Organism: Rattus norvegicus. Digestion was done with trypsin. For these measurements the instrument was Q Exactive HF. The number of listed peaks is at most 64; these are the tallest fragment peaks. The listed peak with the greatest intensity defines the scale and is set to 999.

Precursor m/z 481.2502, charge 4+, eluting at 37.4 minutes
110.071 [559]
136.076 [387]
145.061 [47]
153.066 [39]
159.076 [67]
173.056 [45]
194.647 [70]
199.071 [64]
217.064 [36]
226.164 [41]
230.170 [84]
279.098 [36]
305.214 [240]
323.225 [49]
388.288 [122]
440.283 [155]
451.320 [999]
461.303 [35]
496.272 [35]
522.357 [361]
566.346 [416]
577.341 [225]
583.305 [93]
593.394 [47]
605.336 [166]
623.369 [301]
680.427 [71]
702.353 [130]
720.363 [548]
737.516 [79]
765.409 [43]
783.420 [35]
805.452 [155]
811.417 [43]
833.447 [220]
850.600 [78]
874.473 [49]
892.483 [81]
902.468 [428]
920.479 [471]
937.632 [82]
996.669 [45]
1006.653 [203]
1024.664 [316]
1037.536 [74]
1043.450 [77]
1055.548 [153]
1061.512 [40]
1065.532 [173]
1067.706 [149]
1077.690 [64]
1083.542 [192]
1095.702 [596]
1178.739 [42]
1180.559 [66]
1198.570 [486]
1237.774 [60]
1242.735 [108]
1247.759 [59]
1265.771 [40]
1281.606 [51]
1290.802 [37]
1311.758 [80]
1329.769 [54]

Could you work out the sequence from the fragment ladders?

Converting the precursor at m/z 481.2502 (4+) to neutral mass gives 1920.972 Da.

y series (read from the C-terminus; start 19.018, water plus a proton):
y1 451.320: +432.302 = K(+304.21)
y2 566.346: +115.026 = D
y3 623.369: +57.023 = G
Final y -> MH+: 1298.61 = a gap of unknown composition

Reading the b ions from the N-terminus, with a proton (1.007) as the start:
b2 605.336: +604.329 = a gap that could be H + Y, or N + W, after taking off the terminal +304.21
b3 720.363: +115.027 = D
b4 833.447: +113.084 = L/I
b5 920.479: +87.032 = S
b6 1083.542: +163.063 = Y
b7 1198.570: +115.028 = D

Given the precursor mass, the b ion at 1198.570 and the y ion at 623.369 break bonds that are 101.05 apart: T

What the steps support is <gap 604.329>DLSYDTGDK[TMTpro]; they leave the rest open. L is written for L/I.

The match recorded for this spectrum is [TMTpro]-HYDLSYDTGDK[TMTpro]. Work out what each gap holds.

604.329 Da is [TMTpro]-HY, whose residues add up to 604.329.
The peptide's calculated mass is 1920.971 Da.

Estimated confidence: firm
Fragment annotation: immonium H at 110.07 | immonium Y at 136.08 | int. GD-CO at 145.06 | int. TG at 159.08 | int. GD at 173.06 | y1(2+) at 226.16 | int. YD at 279.10 | cleaved tag at 305.21 | y1 at 451.32 | y2 at 566.35 | a2 at 577.34 | b2 at 605.34 | y3 at 623.37 | b3-H2O at 702.35 | b3 at 720.36 | a4 at 805.45 | b4 at 833.45 | a5 at 892.48 | b5-H2O at 902.47 | b5 at 920.48 | a6 at 1055.55 | b6-H2O at 1065.53 | b6 at 1083.54 | b7-H2O at 1180.56 | b7 at 1198.57 | b8-H2O at 1281.61